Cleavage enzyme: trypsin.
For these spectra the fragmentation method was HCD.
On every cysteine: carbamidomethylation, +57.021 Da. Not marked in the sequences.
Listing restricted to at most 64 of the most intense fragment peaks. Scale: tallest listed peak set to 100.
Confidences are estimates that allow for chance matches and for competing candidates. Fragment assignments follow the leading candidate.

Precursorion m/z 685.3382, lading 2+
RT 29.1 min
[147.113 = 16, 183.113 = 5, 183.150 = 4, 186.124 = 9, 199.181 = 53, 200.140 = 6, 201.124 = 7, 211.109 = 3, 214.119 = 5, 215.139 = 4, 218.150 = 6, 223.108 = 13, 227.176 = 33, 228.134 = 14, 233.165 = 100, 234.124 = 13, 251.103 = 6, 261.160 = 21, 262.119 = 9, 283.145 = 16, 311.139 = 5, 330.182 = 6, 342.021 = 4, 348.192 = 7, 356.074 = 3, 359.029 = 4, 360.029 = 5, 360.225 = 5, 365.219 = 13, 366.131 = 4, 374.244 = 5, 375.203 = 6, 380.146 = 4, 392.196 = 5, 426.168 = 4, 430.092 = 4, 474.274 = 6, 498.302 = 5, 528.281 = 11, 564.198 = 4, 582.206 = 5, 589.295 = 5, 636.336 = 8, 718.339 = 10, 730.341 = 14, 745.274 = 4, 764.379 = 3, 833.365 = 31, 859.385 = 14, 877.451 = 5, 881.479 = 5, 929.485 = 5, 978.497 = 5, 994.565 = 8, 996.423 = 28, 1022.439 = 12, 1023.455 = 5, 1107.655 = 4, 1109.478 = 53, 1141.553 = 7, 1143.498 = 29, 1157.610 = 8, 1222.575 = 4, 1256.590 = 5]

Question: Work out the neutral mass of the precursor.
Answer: The value is 1368.662 Da, the product of (m/z − 1.00728) and 2.

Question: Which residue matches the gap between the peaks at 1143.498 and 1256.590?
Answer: Subtraction gives 113.092, which matches the residue mass of leucine or isoleucine (L/I) (113.084).

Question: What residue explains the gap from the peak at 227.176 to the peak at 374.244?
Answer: A gap of 147.068 fits phenylalanine (F), residue mass 147.068.

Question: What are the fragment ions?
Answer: y1 +K (147.113), y3 +NV (360.225), y5 +DN (589.295), y6 +E (718.339), y7 +D (833.365), y8 +Y (996.423), y9 +F (1143.498), y10 +L (1256.590), b2 +LL (227.176), b3 +F (374.244), a2 (199.181), internal FYD (426.168)

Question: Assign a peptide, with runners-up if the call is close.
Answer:
- LLFYDEDNNVK (0.99)
Another precursor seems to contribute: FISYESDYFAK (2+, m/z 685.32): y2 (218.150), b2 (261.160), b3 (348.192), y3 (365.219), y4 (528.281), y6 (730.341), y7 (859.385), y9 (1109.478)